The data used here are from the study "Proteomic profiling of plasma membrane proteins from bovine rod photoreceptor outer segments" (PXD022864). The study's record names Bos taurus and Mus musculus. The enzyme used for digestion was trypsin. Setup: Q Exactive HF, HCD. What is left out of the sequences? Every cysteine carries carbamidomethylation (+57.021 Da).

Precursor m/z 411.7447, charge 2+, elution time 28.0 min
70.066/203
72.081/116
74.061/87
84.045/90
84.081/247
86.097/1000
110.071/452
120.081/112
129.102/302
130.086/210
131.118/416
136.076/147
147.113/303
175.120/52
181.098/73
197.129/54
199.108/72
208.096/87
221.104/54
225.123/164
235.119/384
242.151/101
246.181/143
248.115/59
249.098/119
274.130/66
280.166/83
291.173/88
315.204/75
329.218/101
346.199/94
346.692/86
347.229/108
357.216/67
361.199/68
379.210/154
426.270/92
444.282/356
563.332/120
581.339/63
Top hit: LQHPTVK - 99%
Precursor mass error: -1.3 ppm
Explained intensity: 79%
Backbone bonds with an ion: 5 of 6
Source protein: Retinal-specific phospholipid-transporting ATPase ABCA4 (Abca4, O35600)
Peptide ends: one end was not made by the enzyme
Labelled peaks:
70.066/203 = imm(P)
72.081/116 = imm(V)
74.061/87 = imm(T)
84.045/90 = imm(Q-17)
84.081/247 = imm(K-17)
86.097/1000 = imm(L/I)
110.071/452 = imm(H)
120.081/112 = ?
129.102/302 = y1-18
130.086/210 = y1-17
131.118/416 = ?
136.076/147 = ?
147.113/303 = y1
175.120/52 = ?
181.098/73 = internal-PT-18
197.129/54 = ?
199.108/72 = internal-PT
208.096/87 = ?
221.104/54 = ?
225.123/164 = b2-17
235.119/384 = internal-HP
242.151/101 = b2
246.181/143 = y2
248.115/59 = ?
249.098/119 = ?
274.130/66 = ?
280.166/83 = ?
291.173/88 = y5^2
315.204/75 = ?
329.218/101 = y3-18
346.199/94 = y6-18^2
346.692/86 = y6-17^2
347.229/108 = y3
357.216/67 = ?
361.199/68 = b3-18
379.210/154 = b3
426.270/92 = y4-18
444.282/356 = y4
563.332/120 = y5-18
581.339/63 = y5